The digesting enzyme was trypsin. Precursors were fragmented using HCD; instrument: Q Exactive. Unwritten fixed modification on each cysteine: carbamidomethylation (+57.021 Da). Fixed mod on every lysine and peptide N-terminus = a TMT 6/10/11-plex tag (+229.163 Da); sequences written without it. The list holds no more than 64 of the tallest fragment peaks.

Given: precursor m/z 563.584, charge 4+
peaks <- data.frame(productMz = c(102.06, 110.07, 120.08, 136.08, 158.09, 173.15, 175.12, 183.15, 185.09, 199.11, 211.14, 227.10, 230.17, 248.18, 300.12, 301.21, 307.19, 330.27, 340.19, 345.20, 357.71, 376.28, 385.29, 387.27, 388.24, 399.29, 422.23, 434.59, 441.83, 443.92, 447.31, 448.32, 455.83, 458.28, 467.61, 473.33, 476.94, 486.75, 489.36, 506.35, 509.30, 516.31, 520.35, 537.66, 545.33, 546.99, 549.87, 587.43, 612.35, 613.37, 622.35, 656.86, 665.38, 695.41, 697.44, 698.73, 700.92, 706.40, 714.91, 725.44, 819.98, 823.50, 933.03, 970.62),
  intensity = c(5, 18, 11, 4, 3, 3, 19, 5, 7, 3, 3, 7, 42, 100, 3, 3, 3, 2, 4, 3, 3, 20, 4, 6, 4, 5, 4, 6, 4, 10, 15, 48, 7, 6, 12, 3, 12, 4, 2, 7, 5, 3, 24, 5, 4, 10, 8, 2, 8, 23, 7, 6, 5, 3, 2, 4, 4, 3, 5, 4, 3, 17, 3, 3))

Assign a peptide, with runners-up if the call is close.
RQAEEEKVPLPELVR - 99%

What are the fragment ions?
175.12: y1, 387.27: y3, 516.31: y4, 613.37: y5, 307.19: y5(2+), 823.50: y7, 357.71: b4(2+), 422.23: b5(2+), 486.75: b6(2+), 665.38: b7(2+), 443.92: b7(3+), 714.91: b8(2+), 476.94: b8(3+), 509.30: b9(3+), 819.98: b10(2+), 546.99: b10(3+), 933.03: b12(2+), 622.35: b12(3+), 158.09: y1-17, 656.86: b7-17(2+), 706.40: b8-17(2+), 340.19: internal LPE, 102.06: imm. E, 230.17: tag ion

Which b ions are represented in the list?
b4, b5, b6, b7, b8, b9, b10 and b12.

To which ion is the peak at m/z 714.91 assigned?
What appears at m/z 714.91 is b8(2+), namely the first 8 residues (RQAEEEKV), charge 2+.